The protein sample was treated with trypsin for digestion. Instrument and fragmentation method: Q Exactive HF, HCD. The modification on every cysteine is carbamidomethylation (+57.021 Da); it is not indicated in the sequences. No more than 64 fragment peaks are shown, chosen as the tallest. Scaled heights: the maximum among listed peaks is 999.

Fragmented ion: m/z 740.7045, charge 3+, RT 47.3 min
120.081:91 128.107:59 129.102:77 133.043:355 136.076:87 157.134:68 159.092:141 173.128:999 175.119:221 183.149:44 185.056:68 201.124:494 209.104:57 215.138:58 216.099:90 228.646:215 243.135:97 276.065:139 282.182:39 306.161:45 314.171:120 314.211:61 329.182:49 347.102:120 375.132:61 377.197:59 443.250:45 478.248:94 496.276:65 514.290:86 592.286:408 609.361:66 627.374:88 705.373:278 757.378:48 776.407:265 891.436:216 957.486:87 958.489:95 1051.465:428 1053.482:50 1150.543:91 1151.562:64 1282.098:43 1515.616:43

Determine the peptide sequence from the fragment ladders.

Charge 3+ and m/z 740.7045 put the neutral mass of the precursor at 2219.092 Da.

Reading the y ions from the C-terminus, with water plus a proton (19.018) as the start:
y1 175.119: +156.101 = R
y2 306.161: +131.042 = M
y3 377.197: +71.036 = A
y4 478.248: +101.051 = T
y5 592.286: +114.038 = N
y6 705.373: +113.087 = L/I
y7 776.407: +71.034 = A
y8 891.436: +115.029 = D
y9 1051.465: +160.029 = C(+57.02)
y10 1150.543: +99.078 = V
Beyond the last y ion, up to the whole peptide (MH+): 1069.56 = a gap (residues unknown)

b series read N-terminus first; origin at a proton (1.007):
b2 201.124: +200.117 = possibly L/I + S, or T + V
b3 314.211: +113.087 = L/I
b4 443.250: +129.039 = E
b5 514.290: +71.040 = A
b6 627.374: +113.084 = L/I
b? 957.486: +330.112 = a gap (residues unknown)

b 957.486 plus y 1150.543 differs from the neutral mass plus two protons by 113.08 = L/I

The steps fix (200.117 Da)LEAL(330.112 Da)LVCDALNTAMR, where a mass stands for residues that they leave open. L = Leu or Ile.

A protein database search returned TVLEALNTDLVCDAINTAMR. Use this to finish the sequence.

Gap 200.117 -> TV (200.116)
Gap 330.112 -> NTD (330.118)
The whole peptide comes to 2219.093 Da, against 2219.092 measured.

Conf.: 99%
What each peak is: 133.04 imm C(cam), 173.13 a2, 175.12 y1, 201.12 b2, 215.14 internal LE-CO, 216.10 internal NT, 243.14 internal LE, 276.07 internal CD, 306.16 y2, 314.17 internal LEA, 314.21 b3, 329.18 internal LNT, 347.10 internal CDA, 375.13 internal VCD, 377.20 y3, 443.25 b4, 478.25 y4, 496.28 b5-H2O, 514.29 b5, 592.29 y5, 609.36 b6-H2O, 627.37 b6, 705.37 y6, 776.41 y7, 891.44 y8, 957.49 b9, 958.49 b9 isotope, 1051.47 y9, 1150.54 y10